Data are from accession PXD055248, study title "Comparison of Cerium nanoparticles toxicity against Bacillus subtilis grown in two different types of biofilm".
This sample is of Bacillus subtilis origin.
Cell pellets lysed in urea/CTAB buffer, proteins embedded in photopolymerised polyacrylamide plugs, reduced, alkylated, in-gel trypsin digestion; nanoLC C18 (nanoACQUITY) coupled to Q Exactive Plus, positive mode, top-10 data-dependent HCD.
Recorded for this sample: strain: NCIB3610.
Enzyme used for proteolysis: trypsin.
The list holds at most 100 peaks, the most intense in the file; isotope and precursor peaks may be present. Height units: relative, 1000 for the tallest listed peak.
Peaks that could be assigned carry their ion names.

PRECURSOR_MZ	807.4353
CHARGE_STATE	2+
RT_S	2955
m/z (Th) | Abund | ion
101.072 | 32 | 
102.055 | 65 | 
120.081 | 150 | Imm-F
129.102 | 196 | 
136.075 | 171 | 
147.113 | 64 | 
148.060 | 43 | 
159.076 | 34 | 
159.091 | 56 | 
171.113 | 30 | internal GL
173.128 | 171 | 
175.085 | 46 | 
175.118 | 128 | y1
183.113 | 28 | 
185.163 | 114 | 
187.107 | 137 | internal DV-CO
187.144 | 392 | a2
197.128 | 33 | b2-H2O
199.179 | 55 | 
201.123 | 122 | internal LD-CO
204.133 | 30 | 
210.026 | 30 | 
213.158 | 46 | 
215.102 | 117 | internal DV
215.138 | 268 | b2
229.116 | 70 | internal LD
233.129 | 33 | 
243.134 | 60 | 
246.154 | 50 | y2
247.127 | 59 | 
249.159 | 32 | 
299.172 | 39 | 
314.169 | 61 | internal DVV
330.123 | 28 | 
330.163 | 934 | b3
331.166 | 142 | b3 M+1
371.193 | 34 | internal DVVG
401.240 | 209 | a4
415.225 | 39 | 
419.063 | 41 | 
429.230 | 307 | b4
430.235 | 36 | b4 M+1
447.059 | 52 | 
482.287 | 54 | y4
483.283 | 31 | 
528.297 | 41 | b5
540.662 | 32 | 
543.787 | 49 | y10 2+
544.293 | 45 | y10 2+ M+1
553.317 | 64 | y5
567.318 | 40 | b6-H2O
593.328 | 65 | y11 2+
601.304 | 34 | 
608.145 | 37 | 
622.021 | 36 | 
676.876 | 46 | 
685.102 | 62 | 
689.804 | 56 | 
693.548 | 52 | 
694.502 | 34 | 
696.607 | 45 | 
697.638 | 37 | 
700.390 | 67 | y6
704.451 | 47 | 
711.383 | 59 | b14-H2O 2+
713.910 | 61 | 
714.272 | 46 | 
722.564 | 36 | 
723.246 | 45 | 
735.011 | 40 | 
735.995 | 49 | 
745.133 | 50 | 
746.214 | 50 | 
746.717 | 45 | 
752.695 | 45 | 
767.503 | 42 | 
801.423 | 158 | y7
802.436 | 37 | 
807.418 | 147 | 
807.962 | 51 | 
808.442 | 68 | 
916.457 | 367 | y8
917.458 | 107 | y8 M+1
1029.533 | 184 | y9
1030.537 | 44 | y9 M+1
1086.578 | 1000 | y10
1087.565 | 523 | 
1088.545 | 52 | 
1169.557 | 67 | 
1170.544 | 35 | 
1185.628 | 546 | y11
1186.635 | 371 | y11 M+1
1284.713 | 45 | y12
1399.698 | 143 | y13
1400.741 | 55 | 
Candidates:
1. TLDVVGLDTFAHVAR: 0.99
PTMs: none
Error: -0.8 ppm
Source protein: Probable 3-hydroxyacyl-CoA dehydrogenase (fadN, O32178)
Position in protein: 253-267
Species: Bacillus subtilis
Order not fixed by the main ion series: T1-L2, H12-V13